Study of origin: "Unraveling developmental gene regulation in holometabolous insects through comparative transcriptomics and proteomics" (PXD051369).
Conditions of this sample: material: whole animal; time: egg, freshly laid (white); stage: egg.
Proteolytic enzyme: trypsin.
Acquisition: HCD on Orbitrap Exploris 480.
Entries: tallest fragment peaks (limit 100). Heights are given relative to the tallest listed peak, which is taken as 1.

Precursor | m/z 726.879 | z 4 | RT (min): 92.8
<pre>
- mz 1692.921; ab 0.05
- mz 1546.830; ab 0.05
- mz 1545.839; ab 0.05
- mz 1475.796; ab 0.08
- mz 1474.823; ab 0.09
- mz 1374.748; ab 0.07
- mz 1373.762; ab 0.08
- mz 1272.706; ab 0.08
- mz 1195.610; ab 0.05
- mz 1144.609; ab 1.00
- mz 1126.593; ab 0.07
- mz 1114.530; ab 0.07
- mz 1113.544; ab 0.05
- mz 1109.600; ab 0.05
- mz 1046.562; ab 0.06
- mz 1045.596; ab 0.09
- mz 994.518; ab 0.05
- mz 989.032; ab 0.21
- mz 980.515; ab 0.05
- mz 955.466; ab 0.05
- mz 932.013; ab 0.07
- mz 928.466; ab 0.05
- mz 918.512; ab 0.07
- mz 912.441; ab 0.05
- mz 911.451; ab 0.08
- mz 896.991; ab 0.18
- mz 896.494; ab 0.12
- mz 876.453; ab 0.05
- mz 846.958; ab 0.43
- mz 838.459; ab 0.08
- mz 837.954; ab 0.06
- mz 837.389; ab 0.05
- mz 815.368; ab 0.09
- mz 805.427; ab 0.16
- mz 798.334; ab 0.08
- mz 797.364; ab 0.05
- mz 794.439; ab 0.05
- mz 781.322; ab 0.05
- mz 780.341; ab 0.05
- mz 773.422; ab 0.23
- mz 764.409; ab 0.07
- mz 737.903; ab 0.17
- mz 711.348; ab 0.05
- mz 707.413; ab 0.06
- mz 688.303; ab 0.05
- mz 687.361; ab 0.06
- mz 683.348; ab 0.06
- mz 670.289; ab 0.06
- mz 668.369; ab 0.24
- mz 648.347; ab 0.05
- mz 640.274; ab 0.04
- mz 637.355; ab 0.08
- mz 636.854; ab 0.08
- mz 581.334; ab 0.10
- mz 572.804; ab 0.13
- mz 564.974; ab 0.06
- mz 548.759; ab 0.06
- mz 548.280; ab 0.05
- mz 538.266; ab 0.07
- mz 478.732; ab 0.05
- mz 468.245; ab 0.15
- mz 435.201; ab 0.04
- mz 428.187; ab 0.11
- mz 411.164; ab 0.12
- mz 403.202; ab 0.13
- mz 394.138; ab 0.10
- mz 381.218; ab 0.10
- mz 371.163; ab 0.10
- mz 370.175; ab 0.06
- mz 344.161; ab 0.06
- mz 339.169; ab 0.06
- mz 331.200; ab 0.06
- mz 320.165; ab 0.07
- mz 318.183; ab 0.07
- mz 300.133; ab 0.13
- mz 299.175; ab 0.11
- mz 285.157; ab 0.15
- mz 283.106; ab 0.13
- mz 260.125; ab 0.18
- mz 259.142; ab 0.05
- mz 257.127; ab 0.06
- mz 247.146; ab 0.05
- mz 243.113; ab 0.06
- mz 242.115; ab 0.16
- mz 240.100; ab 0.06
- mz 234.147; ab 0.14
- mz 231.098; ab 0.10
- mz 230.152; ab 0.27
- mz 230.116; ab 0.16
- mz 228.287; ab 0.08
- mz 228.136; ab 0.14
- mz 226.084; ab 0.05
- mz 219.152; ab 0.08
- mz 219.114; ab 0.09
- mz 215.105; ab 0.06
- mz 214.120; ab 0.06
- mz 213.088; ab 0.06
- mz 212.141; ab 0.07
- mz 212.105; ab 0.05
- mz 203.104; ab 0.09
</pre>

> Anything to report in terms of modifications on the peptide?
Modifications to report: none.

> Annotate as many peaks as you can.
234.15 (y2); 381.22 (y3); 468.25 (y4); 581.33 (y5); 668.37 (y6); 805.43 (y7); 918.51 (y8); 1144.61 (y10); 572.80 (y10++); 1272.71 (y11); 636.85 (y11++); 1373.76 (y12); 737.90 (y13++); 1545.84 (y14); 773.42 (y14++); 1692.92 (y15); 846.96 (y15++); 564.97 (y15+++); 896.49 (y16++); 932.01 (y17++); 989.03 (y18++); 1109.60 (y20++); 687.36 (y25++++); 260.13 (b3); 815.37 (b8); 928.47 (b9); 1113.54 (b11); 1126.59 (y10-H2O); 764.41 (y14-H2O++); 837.95 (y15-H2O++); 980.52 (y18-NH3++); 242.12 (b3-H2O); 370.18 (b4-H2O); 371.16 (b4-NH3); 428.19 (b5-NH3); 670.29 (b7-NH3); 797.36 (b8-H2O); 798.33 (b8-NH3); 203.10 (internal TT); 212.11 (internal TQ-H2O); 212.14 (internal TK-H2O); 219.11 (internal FA); 219.15 (internal VF-CO); 228.14 (internal IN); 230.12 (internal TQ); 230.15 (internal TK); 243.11 (internal NQ); 247.15 (internal VF); 257.13 (internal QQ); 285.16 (internal NAV); 299.18 (internal INA); 300.13 (internal QGN); 318.18 (internal AVF); 320.17 (internal FAT); 331.20 (internal TTK); 637.36 (y11++ isotope); 838.46 (y15-H2O++ isotope); 896.99 (y16++ isotope); 1546.83 (y14 isotope)

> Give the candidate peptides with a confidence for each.
SATQGNQQINAVFATTKPEIHSLSFSK (prob. 0.99)